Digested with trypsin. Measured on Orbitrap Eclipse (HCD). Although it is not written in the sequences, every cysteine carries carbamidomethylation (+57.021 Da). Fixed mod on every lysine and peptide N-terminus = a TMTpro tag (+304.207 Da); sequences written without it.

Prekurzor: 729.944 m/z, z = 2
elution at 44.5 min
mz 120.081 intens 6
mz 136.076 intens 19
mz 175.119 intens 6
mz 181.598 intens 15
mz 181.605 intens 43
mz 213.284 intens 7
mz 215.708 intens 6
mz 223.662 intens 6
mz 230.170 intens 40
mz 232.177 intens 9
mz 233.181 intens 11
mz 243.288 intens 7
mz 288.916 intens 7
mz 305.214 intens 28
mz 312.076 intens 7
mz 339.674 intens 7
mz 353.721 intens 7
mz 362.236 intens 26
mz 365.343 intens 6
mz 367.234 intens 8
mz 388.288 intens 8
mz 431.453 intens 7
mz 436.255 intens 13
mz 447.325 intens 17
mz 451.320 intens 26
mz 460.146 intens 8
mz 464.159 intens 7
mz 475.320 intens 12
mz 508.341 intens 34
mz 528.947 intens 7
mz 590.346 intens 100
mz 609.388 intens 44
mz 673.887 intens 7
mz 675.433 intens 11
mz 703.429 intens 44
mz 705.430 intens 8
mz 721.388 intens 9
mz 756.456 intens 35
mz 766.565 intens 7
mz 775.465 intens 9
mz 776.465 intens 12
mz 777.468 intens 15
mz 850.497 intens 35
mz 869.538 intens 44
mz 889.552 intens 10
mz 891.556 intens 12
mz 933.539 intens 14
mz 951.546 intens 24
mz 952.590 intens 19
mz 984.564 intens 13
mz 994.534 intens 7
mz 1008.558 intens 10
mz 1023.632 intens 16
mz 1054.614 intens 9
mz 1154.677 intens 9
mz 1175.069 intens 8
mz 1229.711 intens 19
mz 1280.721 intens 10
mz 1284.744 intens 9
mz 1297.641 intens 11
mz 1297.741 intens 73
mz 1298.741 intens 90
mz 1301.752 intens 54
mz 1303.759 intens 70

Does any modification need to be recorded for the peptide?
No, none.

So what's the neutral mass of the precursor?
M = (m/z − 1.00728) × 2 = 1457.873 Da.

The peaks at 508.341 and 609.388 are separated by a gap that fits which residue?
The gap amounts to 101.047; the matching residue is threonine (T) at residue mass 101.048.

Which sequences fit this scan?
{"GIDIFTGK": "almost certain"}

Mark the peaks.
y1 +K = 451.320; y2 +G = 508.341; y3 +T = 609.388; y4 +F = 756.456; y5 +I = 869.538; y6 +D = 984.564; b1 +G = 362.236; b2 +I = 475.320; b3 +D = 590.346; b4 +I = 703.429; b5 +F = 850.497; b6 +T = 951.546; b7 +G = 1008.558; b6-H2O = 933.539; a2 = 447.325; a4 = 675.433; imm F = 120.081; cleaved tag = 305.214

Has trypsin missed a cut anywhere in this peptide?
Zero.

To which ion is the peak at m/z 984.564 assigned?
The annotation at m/z 984.564 is y6, which stands for the last 6 residues (DIFTGK), charge 1+.

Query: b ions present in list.
b1, b2, b3, b4, b5, b6 and b7.